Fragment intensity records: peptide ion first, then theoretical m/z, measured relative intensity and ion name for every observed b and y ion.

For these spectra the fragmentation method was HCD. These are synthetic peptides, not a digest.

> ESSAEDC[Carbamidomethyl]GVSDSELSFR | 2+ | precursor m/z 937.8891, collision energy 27
mz = 175.119 rel_int = 12.9 ann = y1+
mz = 217.082 rel_int = 4.3 ann = b2+
mz = 409.219 rel_int = 29.7 ann = y3+
mz = 504.194 rel_int = 6.0 ann = b5+
mz = 522.303 rel_int = 8.9 ann = y4+
mz = 738.378 rel_int = 22.3 ann = y6+
mz = 829.852 rel_int = 5.7 ann = y15++
mz = 853.405 rel_int = 26.0 ann = y7+
mz = 940.437 rel_int = 100.0 ann = y8+
mz = 1039.505 rel_int = 17.8 ann = y9+
mz = 1096.527 rel_int = 53.5 ann = y10+
mz = 1256.558 rel_int = 36.7 ann = y11+
mz = 1371.584 rel_int = 53.3 ann = y12+
mz = 1500.627 rel_int = 27.2 ann = y13+

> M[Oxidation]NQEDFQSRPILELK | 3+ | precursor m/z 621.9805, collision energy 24
mz = 147.113 rel_int = 9.2 ann = y1+
mz = 260.197 rel_int = 42.8 ann = y2+
mz = 262.086 rel_int = 33.8 ann = b2+
mz = 356.734 rel_int = 2.5 ann = y6++
mz = 389.239 rel_int = 1.6 ann = y3+
mz = 390.144 rel_int = 19.8 ann = b3+
mz = 434.784 rel_int = 3.5 ann = y7++
mz = 478.300 rel_int = 12.5 ann = y8++
mz = 502.324 rel_int = 2.2 ann = y4+
mz = 519.187 rel_int = 6.7 ann = b4+
mz = 542.330 rel_int = 12.7 ann = y9++
mz = 576.741 rel_int = 4.7 ann = b9++
mz = 615.864 rel_int = 52.3 ann = y10++
mz = 625.267 rel_int = 1.2 ann = b10++
mz = 634.214 rel_int = 11.1 ann = b5+
mz = 673.377 rel_int = 54.1 ann = y11++
mz = 681.809 rel_int = 3.5 ann = b11++
mz = 712.460 rel_int = 10.2 ann = y6+
mz = 737.899 rel_int = 100.0 ann = y12++
mz = 781.282 rel_int = 1.1 ann = b6+
mz = 801.928 rel_int = 85.5 ann = y13++
mz = 802.872 rel_int = 20.5 ann = b13++
mz = 858.949 rel_int = 38.9 ann = y14++
mz = 909.341 rel_int = 1.1 ann = b7+
mz = 1152.474 rel_int = 1.7 ann = b9+

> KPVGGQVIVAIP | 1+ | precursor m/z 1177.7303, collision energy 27
mz = 567.325 rel_int = 3.8 ann = b6+
mz = 666.393 rel_int = 10.1 ann = b7+
mz = 779.477 rel_int = 16.5 ann = b8+
mz = 878.546 rel_int = 20.8 ann = b9+
mz = 949.583 rel_int = 30.6 ann = b10+
mz = 1062.667 rel_int = 100.0 ann = b11+

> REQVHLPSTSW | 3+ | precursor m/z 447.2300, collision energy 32
mz = 205.097 rel_int = 54.0 ann = y1+
mz = 292.129 rel_int = 15.1 ann = y2+
mz = 325.672 rel_int = 100.0 ann = b5++
mz = 382.214 rel_int = 42.7 ann = b6++
mz = 414.206 rel_int = 5.2 ann = y7++
mz = 414.210 rel_int = 5.2 ann = b3+
mz = 430.741 rel_int = 7.7 ann = b7++
mz = 474.257 rel_int = 10.4 ann = b8++
mz = 513.278 rel_int = 38.1 ann = b4+
mz = 524.780 rel_int = 1.2 ann = b9++
mz = 650.337 rel_int = 73.0 ann = b5+
mz = 763.421 rel_int = 89.9 ann = b6+
mz = 947.506 rel_int = 1.4 ann = b8+

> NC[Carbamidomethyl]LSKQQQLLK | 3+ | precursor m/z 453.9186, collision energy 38
mz = 147.113 rel_int = 100.0 ann = y1+
mz = 187.144 rel_int = 22.3 ann = y3++
mz = 260.197 rel_int = 35.1 ann = y2+
mz = 275.081 rel_int = 19.6 ann = b2+
mz = 373.281 rel_int = 17.6 ann = y3+
mz = 388.165 rel_int = 3.3 ann = b3+
mz = 443.279 rel_int = 11.6 ann = y7++
mz = 486.795 rel_int = 23.9 ann = y8++
mz = 501.340 rel_int = 12.9 ann = y4+
mz = 543.338 rel_int = 3.0 ann = y9++
mz = 629.398 rel_int = 16.9 ann = y5+
mz = 757.457 rel_int = 32.7 ann = y6+
mz = 885.552 rel_int = 7.3 ann = y7+
mz = 972.584 rel_int = 6.8 ann = y8+

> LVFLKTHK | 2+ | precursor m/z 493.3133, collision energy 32
mz = 147.113 rel_int = 10.7 ann = y1+
mz = 213.160 rel_int = 47.2 ann = b2+
mz = 257.161 rel_int = 0.4 ann = y4++
mz = 284.172 rel_int = 17.2 ann = y2+
mz = 313.703 rel_int = 1.9 ann = y5++
mz = 360.228 rel_int = 13.3 ann = b3+
mz = 385.219 rel_int = 26.2 ann = y3+
mz = 387.237 rel_int = 44.4 ann = y6++
mz = 436.771 rel_int = 19.2 ann = y7++
mz = 473.312 rel_int = 2.1 ann = b4+
mz = 513.314 rel_int = 26.4 ann = y4+
mz = 601.407 rel_int = 1.0 ann = b5+
mz = 626.398 rel_int = 30.7 ann = y5+
mz = 702.455 rel_int = 3.0 ann = b6+
mz = 773.467 rel_int = 100.0 ann = y6+
mz = 839.514 rel_int = 2.0 ann = b7+
mz = 872.535 rel_int = 9.0 ann = y7+

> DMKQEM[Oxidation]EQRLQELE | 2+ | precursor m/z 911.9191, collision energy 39
mz = 148.060 rel_int = 74.6 ann = y1+
mz = 261.145 rel_int = 45.1 ann = y2+
mz = 375.170 rel_int = 35.1 ann = b3+
mz = 503.228 rel_int = 87.9 ann = b4+
mz = 632.271 rel_int = 28.0 ann = b5+
mz = 787.431 rel_int = 58.9 ann = y6+
mz = 915.489 rel_int = 100.0 ann = y7+
mz = 1044.532 rel_int = 46.9 ann = y8+

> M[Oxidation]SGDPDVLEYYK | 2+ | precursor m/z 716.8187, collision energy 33
mz = 147.113 rel_int = 26.1 ann = y1+
mz = 235.075 rel_int = 70.0 ann = b2+
mz = 292.096 rel_int = 13.2 ann = b3+
mz = 310.176 rel_int = 39.8 ann = y2+
mz = 407.123 rel_int = 49.0 ann = b4+
mz = 473.239 rel_int = 41.5 ann = y3+
mz = 513.761 rel_int = 46.4 ann = y8++
mz = 602.282 rel_int = 33.6 ann = y4+
mz = 715.366 rel_int = 40.4 ann = y5+
mz = 718.271 rel_int = 4.5 ann = b7+
mz = 814.435 rel_int = 21.9 ann = y6+
mz = 831.355 rel_int = 2.8 ann = b8+
mz = 929.461 rel_int = 18.3 ann = y7+
mz = 960.398 rel_int = 3.5 ann = b9+
mz = 1026.514 rel_int = 100.0 ann = y8+
mz = 1141.541 rel_int = 7.2 ann = y9+
mz = 1198.563 rel_int = 15.6 ann = y10+
mz = 1285.595 rel_int = 10.7 ann = y11+